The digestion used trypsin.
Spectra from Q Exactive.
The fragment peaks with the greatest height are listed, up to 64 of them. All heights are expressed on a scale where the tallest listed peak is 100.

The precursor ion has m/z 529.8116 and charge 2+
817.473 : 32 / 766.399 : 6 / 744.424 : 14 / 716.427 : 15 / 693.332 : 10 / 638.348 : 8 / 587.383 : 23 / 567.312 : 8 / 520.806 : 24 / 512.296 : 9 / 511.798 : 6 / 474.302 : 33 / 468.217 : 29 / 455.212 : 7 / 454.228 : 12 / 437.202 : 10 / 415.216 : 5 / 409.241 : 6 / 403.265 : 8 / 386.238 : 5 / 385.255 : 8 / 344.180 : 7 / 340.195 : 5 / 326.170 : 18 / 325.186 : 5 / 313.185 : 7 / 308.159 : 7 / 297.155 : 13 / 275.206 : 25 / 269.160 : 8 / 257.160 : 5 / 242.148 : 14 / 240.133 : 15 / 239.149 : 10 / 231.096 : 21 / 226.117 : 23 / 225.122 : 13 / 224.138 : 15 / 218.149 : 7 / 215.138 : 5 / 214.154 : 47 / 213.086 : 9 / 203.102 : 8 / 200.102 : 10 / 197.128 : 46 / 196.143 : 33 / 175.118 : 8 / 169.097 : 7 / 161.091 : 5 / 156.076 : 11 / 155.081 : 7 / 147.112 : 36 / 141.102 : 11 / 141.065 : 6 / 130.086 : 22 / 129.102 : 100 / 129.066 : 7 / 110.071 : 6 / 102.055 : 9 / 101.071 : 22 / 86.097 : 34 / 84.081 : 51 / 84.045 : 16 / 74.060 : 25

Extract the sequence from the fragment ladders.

Precursor: m/z 529.8116; charge: 2+; neutral mass: 1057.609 Da.

Here is the y series, read from the C-terminus and starting from water plus a proton (19.018):
y1 147.112: +128.094 = K
y2 275.206: +128.094 = K
y3 403.265: +128.059 = Q
y4 474.302: +71.037 = A
y5 587.383: +113.081 = L/I
y6 716.427: +129.044 = E
y7 817.473: +101.046 = T
From the end of the y ladder to the whole peptide (MH+): 241.14 = tentatively L/I + Q, order unknown

Reading, N- to C-terminus: [gap 241.14]TELAQKK (unresolved stretches are given as masses). L is written for L/I.

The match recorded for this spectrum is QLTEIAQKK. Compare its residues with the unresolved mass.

241.14: QL, 241.143 by calculation
Its calculated mass is 1057.613 Da, and the precursor gives 1057.609.

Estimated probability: 99%
Labelled peaks: [(74.06, "imm(T)"), (84.05, "imm(E-H2O)"), (84.08, "imm(K-NH3)"), (86.10, "imm(L/I)"), (101.07, "a1"), (102.06, "imm(E)"), (129.10, "y1-H2O"), (130.09, "y1-NH3"), (147.11, "y1"), (197.13, "int. LT-H2O"), (200.10, "int. AQ"), (203.10, "int. TE-CO"), (213.09, "int. TE-H2O"), (214.15, "a2"), (215.14, "int. LT"), (224.14, "b2-H2O"), (225.12, "b2-NH3"), (231.10, "int. TE"), (242.15, "b2"), (257.16, "int. QK"), (275.21, "y2"), (313.19, "int. IAQ"), (325.19, "b3-H2O"), (326.17, "b3-NH3"), (344.18, "int. LTE"), (385.26, "y3-H2O"), (386.24, "y3-NH3"), (403.27, "y3"), (409.24, "y7++"), (415.22, "int. TEIA"), (454.23, "b4-H2O"), (455.21, "b4-NH3"), (474.30, "y4"), (520.81, "parent-H2O++"), (567.31, "b5-H2O"), (587.38, "y5"), (638.35, "b6-H2O"), (716.43, "y6"), (766.40, "b7-H2O"), (817.47, "y7")]